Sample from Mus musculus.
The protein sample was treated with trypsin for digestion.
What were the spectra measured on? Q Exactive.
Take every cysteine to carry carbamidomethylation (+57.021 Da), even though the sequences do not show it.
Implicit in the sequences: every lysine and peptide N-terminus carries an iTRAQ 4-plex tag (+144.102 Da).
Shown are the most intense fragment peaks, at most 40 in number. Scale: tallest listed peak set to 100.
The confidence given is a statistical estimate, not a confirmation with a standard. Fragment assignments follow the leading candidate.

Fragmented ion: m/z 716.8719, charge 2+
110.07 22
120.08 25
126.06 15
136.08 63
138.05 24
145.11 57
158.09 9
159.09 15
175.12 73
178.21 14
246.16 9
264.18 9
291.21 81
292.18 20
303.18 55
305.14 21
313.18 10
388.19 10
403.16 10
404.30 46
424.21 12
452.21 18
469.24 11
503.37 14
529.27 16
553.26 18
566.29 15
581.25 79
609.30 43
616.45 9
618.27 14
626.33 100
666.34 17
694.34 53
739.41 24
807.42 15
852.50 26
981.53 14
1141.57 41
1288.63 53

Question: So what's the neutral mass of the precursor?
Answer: 1431.729 Da, the result of (m/z minus 1.00728) times 2.

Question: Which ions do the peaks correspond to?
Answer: 120.08 is imm(F), 145.11 is whole tag, 158.09 is y1-NH3, 175.12 is y1, 264.18 is a1, 292.18 is b1, 303.18 is y2, 403.16 is int(CEL), 424.21 is a2, 452.21 is b2, 529.27 is y4, 553.26 is a3, 581.25 is b3, 609.30 is y5-NH3, 626.33 is y5, 666.34 is a4, 694.34 is b4, 739.41 is y6, 807.42 is b5, 852.50 is y7, 981.53 is y8, 1141.57 is y9

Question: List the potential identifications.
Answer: {"FCELLPPEQR": 0.99}

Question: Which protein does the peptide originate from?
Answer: Calcium and integrin-binding protein 1 (Cib1, Q9Z0F4), residues 34 to 43.

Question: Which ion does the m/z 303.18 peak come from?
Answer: Ion y2 is the peak at m/z 303.18: the last 2 residues (QR), charge 1+.

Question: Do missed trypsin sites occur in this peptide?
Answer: None.